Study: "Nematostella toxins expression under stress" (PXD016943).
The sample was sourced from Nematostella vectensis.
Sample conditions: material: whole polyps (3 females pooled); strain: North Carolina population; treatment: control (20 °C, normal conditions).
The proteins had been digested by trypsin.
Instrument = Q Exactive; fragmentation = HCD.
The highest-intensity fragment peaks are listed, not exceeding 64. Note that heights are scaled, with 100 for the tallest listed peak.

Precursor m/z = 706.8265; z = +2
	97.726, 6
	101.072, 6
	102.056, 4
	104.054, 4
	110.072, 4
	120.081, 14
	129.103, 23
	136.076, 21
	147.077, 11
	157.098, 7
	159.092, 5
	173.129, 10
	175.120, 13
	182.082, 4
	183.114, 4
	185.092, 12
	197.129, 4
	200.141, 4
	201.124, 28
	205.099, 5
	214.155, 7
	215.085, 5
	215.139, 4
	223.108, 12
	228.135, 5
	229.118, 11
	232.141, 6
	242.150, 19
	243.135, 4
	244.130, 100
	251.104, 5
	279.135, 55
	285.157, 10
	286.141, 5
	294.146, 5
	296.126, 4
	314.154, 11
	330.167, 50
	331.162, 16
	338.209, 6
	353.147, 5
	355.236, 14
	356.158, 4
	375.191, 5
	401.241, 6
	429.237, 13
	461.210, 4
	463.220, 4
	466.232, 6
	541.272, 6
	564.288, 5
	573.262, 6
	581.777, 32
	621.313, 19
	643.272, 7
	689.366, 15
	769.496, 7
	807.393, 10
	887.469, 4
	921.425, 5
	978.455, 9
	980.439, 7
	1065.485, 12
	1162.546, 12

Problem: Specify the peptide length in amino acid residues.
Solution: 13 residues.

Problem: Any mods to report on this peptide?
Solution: No, none.

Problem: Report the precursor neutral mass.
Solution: 1411.638 Da. Working: subtract the proton mass 1.00728 from the m/z, then multiply by 2.

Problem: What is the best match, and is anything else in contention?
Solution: YSPSGNWGGQFGR
Certainty: 99%

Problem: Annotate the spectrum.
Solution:
175.12,y1 +R
232.14,y2 +G
564.29,y5 +GQF
621.31,y6 +G
807.39,y7 +W
978.46,y9 +GN
1065.49,y10 +S
1162.55,y11 +P
581.78,y11++
251.10,b2 +YS
573.26,y11-NH3++
223.11,a2
356.16,int(PSGN)
101.07,Q immonium
120.08,F immonium
136.08,Y immonium
159.09,W immonium

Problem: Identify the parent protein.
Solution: SCP domain-containing protein (NEMVEDRAFT_v1g207413, A7S661), residues 151 to 163.

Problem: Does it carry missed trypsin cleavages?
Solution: The peptide contains none.

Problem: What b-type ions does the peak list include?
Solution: b2.

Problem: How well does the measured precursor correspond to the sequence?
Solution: Theoretical m/z = 706.8207, thus error = +8.2 ppm.